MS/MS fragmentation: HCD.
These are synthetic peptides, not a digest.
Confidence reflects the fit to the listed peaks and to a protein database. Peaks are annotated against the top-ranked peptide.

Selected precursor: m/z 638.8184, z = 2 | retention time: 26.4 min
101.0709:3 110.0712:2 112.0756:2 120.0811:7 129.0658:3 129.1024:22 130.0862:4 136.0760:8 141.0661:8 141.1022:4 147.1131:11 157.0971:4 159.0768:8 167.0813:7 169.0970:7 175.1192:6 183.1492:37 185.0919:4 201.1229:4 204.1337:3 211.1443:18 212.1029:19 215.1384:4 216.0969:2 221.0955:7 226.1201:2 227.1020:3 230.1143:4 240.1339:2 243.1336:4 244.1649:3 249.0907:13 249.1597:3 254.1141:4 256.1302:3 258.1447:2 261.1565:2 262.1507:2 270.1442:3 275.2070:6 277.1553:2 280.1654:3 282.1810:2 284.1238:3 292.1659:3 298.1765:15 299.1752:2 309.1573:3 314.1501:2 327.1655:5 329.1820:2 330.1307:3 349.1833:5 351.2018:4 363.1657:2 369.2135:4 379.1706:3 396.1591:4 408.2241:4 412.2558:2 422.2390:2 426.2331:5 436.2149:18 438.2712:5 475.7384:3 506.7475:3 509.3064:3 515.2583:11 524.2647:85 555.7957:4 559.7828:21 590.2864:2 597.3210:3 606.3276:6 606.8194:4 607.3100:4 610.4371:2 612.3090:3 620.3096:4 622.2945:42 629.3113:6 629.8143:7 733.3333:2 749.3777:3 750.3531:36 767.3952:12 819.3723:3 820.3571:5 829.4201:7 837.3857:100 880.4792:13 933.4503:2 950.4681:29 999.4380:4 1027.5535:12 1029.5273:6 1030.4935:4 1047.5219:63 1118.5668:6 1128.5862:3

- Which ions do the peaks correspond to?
  175.1192: y1 +R, 262.1507: y2 +S, 349.1833: y3 +S, 436.2149: y4 +S, 622.2945: y5 +W, 750.3531: y6 +Q, 837.3857: y7 +S, 950.4681: y8 +I, 475.7384: y8++, 1047.5219: y9 +P, 524.2647: y9++, 1118.5668: y10 +A, 559.7828: y10++, 159.0768: b2 +AS, 230.1143: b3 +A, 327.1655: b4 +P, 733.3333: y6-NH3, 819.3723: y7-H2O, 820.3571: y7-NH3, 933.4503: y8-NH3, 1030.4935: y9-NH3, 515.2583: y9-H2O++, 141.0661: b2-H2O, 212.1029: b3-H2O, 309.1573: b4-H2O, 422.2390: b5-H2O, 629.8143: p-H2O++, 141.1022: internal-AP-CO, 169.0970: internal-AP, 183.1492: internal-PI-CO, 201.1229: internal-IS, 211.1443: internal-PI, 216.0969: internal-SQ, 256.1302: internal-SAP, 280.1654: internal-PIS-H2O, 282.1810: internal-API, 298.1765: internal-PIS, 329.1820: internal-ISQ, 369.2135: internal-SAPI, 426.2331: internal-PISQ, 101.0709: immonium Q

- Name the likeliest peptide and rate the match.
  ASAPISQWSSSR [0.99]

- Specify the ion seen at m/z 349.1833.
  The identity of the m/z 349.1833 peak is y3: the last 3 residues (SSR), charge 1+.

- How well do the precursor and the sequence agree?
  Calculation gives m/z 638.8177, hence an error of +1.2 ppm.